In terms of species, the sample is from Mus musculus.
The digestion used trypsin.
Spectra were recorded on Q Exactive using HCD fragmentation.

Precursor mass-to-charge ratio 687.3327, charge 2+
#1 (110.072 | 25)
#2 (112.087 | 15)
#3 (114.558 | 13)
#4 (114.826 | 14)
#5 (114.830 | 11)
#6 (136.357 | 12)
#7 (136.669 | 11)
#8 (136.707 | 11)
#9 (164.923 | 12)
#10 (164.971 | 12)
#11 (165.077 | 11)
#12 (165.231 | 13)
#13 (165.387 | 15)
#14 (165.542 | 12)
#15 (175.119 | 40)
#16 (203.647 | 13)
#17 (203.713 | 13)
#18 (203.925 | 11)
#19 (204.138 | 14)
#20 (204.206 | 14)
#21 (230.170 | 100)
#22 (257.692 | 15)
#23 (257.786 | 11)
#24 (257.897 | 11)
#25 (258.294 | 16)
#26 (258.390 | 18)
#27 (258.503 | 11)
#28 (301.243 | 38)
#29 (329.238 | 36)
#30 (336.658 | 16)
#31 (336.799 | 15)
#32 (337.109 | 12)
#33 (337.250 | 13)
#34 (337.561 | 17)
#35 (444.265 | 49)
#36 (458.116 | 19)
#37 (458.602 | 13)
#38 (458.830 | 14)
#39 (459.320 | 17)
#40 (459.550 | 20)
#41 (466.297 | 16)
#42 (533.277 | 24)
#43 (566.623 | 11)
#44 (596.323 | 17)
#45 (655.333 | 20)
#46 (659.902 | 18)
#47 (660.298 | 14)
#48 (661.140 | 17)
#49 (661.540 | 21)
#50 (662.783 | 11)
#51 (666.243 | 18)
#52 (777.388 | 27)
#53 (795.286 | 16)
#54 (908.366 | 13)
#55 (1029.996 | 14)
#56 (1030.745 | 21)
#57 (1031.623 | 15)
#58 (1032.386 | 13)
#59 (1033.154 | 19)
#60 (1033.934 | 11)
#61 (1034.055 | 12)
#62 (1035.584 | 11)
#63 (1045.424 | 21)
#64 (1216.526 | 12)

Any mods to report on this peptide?
Yes. On the peptide: a TMT 6/10/11-plex tag on the N-terminus, carbamidomethylation on C6 and carbamidomethylation on C7.

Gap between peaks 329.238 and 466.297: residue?
The residue mass of histidine (H) is 137.059, which matches the gap of 137.059.

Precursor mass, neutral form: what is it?
By the relation M = (m/z − 1.00728) × 2, M is 1372.651 Da.

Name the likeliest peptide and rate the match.
[+229.1629]-VHLEGC[+57.0215]C[+57.0215]GGR, probability 99%

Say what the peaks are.
immonium H (110.072) | immonium R-NH3 (112.087) | y1 (175.119) | cleaved tag (230.170) | a1 (301.243) | b1 (329.238) | b2 (466.297) | y6 (666.243) | y7 (795.286) | y8 (908.366) | y9 (1045.424)

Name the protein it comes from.
Peptidyl-prolyl cis-trans isomerase FKBP5 (Fkbp5, Q64378), residues 170 to 179.